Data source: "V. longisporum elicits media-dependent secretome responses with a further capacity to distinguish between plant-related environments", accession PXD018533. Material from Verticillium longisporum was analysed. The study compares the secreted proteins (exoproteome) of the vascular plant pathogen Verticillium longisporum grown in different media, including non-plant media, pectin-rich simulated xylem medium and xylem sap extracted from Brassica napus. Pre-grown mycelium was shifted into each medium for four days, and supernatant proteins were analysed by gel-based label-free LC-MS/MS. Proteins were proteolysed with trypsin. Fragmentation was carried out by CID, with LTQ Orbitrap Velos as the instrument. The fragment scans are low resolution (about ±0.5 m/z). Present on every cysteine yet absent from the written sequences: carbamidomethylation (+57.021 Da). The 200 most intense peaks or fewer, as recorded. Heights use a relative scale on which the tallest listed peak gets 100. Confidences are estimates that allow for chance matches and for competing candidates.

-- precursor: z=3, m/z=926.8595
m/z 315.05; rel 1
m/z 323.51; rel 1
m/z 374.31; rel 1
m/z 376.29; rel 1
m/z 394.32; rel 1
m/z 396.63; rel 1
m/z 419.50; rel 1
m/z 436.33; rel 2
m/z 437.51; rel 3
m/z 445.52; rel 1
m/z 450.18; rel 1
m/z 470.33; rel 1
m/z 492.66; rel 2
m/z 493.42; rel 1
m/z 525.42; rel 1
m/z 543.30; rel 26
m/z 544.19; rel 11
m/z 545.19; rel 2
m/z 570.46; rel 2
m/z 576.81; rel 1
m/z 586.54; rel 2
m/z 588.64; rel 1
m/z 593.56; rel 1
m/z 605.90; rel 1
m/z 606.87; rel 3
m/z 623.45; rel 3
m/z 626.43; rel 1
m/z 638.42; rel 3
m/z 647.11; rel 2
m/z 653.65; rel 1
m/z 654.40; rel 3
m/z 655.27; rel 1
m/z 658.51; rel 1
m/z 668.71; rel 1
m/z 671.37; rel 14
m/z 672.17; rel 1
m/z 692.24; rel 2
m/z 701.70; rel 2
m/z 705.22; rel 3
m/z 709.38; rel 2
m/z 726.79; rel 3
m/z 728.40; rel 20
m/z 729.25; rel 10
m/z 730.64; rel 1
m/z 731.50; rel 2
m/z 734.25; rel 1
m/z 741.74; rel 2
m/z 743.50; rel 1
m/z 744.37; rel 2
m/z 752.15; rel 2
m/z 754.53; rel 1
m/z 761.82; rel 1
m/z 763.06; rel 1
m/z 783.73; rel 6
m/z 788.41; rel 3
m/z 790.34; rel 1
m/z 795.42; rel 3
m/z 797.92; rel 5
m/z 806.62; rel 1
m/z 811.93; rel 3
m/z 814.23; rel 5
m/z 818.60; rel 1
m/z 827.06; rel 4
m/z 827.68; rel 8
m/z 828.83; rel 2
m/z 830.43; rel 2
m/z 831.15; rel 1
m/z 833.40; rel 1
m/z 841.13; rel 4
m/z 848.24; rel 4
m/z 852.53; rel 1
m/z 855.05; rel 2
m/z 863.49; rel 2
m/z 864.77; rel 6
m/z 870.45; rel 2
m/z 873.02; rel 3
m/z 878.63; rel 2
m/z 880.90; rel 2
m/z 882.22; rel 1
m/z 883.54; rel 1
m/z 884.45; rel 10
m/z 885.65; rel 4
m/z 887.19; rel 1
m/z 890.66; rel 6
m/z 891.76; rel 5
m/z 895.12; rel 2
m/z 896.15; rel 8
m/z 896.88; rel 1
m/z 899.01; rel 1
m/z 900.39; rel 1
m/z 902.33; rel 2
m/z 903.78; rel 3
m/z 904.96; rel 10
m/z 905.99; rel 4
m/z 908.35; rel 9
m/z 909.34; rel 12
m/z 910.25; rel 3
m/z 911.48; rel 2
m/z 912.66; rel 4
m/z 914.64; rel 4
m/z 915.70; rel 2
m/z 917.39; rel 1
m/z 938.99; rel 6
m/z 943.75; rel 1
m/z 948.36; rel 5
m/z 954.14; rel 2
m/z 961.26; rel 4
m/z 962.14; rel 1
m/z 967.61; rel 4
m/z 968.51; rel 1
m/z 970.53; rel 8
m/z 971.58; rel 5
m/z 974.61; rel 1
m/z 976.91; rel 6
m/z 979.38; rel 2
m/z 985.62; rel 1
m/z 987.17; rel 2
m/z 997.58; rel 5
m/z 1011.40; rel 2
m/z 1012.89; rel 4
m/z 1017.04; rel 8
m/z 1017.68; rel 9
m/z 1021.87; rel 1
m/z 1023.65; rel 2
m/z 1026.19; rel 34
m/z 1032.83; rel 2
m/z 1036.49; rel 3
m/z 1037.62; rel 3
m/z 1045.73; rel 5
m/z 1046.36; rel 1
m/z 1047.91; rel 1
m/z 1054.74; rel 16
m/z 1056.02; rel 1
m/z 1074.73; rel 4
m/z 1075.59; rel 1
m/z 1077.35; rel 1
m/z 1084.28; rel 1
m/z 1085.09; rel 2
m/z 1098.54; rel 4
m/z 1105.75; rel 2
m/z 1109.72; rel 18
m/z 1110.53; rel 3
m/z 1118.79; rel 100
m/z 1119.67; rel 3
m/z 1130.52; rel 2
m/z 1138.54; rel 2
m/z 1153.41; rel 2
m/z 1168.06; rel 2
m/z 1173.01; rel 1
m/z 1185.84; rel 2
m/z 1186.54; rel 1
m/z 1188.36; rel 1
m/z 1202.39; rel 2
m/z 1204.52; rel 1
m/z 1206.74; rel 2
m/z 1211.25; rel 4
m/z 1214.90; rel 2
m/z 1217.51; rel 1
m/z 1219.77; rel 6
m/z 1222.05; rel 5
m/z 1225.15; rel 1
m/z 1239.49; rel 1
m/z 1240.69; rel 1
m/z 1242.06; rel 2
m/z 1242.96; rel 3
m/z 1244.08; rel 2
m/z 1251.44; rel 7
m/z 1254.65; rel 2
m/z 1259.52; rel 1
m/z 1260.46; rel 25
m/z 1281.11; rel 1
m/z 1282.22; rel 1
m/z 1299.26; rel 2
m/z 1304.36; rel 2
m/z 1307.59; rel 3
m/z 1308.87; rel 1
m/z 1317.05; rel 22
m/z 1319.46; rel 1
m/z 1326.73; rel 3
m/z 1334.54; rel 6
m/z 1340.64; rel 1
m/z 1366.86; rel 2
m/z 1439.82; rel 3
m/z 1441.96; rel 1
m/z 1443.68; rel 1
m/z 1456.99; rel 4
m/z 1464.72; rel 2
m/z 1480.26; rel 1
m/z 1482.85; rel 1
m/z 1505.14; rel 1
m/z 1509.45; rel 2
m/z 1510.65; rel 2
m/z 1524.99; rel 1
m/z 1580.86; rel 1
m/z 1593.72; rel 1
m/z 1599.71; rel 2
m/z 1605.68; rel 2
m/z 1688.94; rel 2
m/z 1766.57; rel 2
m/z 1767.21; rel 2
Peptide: KEVIVSAGSVQSPGILELSGVGQPSVLK - 0.99
Modifications: none | Molecular formula: C123H212N32O40 | Calculated mass: 2777.5539 Da | Intensity explained: 48% | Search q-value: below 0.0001
Fragment annotation: 543.30 = y5, 544.19 = y5 isotope, 638.42 = b6-H2O, 654.40 = y6-NH3, 655.27 = y6-NH3 isotope, 671.37 = y6, 709.38 = b7-H2O, 728.40 = y7, 729.25 = y7 isotope, 841.13 = y17++, 884.45 = y9, 885.65 = y9 isotope, 896.15 = y18-H2O++ or b18-NH3++, 904.96 = y18++ or b18++, 970.53 = b10, 1017.04 = b21-H2O++, 1026.19 = b21++, 1054.74 = b22++, 1098.54 = b11, 1109.72 = b23-H2O++, 1118.79 = b23++, 1254.65 = a13, 1260.46 = b26++, 1317.05 = b27++ or y27-H2O++, 1326.73 = y13, 1439.82 = y14